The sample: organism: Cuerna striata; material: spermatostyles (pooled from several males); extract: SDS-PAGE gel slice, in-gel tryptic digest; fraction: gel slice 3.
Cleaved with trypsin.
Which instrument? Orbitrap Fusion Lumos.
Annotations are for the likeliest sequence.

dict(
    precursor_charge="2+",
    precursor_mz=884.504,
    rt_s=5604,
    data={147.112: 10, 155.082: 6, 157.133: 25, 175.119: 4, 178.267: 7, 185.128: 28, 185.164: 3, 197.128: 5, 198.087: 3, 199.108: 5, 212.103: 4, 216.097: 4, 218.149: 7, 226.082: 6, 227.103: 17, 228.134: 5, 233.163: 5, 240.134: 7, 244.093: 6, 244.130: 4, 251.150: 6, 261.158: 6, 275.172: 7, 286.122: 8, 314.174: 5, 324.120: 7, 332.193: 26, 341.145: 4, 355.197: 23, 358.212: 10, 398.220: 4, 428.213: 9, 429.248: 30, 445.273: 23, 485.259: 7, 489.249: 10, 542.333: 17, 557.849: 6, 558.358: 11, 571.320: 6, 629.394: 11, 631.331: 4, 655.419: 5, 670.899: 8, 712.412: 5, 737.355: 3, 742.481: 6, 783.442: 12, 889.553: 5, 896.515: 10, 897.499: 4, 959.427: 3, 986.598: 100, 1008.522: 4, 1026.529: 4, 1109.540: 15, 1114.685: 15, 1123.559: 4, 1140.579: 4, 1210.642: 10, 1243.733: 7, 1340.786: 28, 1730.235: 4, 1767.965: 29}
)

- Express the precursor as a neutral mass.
  1766.993 Da, which is the difference m/z − 1.00728 multiplied by 2.

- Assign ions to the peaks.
  147.112: y1 +K
218.149: y2 +A
275.172: y3 +G
332.193: y4 +G
445.273: y5 +L
558.358: y6 +I
629.394: y7 +A
742.481: y8 +L
889.553: y9 +F
986.598: y10 +P
1114.685: y11 +K
557.849: y11++
1243.733: y12 +E
1340.786: y13 +P
670.899: y13++
185.128: b2 +AL
314.174: b3 +E
428.213: b4 +N
1026.529: b9
1210.642: b11 +LA
783.442: y15-H2O++
1008.522: b9-H2O
157.133: a2
199.108: internal PE-CO
212.103: internal NP
216.097: internal EN-CO
226.082: internal EN-H2O
227.103: internal PE
228.134: internal LGG
233.163: internal FL-CO
244.093: internal EN
261.158: internal FL
341.145: internal ENP
355.197: internal PEK
358.212: internal PFL
429.248: internal PFLA
542.333: internal PFLAI
655.419: internal PFLAIL

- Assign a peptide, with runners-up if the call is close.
  1) ALENPEKPFLAILGGAK | firm, 99%

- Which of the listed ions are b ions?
  b2, b3, b4, b9 and b11.

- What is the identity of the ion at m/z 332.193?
  The signal at m/z 332.193 is annotated y4: the last 4 residues (GGAK), charge 1+.